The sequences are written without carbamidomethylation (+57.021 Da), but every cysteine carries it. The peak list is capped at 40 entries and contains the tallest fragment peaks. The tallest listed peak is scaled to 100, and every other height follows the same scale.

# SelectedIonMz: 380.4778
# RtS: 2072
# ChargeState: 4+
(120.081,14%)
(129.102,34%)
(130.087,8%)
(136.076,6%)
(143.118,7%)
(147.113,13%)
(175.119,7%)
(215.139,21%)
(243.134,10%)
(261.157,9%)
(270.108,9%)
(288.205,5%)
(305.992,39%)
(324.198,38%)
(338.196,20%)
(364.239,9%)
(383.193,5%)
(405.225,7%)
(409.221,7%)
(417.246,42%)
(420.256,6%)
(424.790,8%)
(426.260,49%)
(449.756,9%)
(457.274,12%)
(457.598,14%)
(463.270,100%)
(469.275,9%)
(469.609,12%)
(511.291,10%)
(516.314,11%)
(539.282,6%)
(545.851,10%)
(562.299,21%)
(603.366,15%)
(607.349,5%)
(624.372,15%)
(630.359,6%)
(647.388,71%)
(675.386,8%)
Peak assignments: 120.081 immonium F; 129.102 y1-H2O; 130.087 y1-NH3; 147.113 y1; 215.139 a2; 243.134 b2; 364.239 y9³⁺; 424.790 y7²⁺; 426.260 y11³⁺; 469.275 y12³⁺; 469.609 y12³⁺+i; 545.851 y9²⁺; 603.366 y10²⁺
Hits:
1) LEADLEKKFKVAK, probability 99%
PTMs: none | Matched intensity: 30% | Protein: Glutamine--tRNA ligase (QARS1, P47897) | Position in protein: 181-193 | Precursor neutral mass: 1517.882 Da

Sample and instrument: The biological material was derived from Homo sapiens. The peptides result from digestion with trypsin. Fragmentation mode: HCD.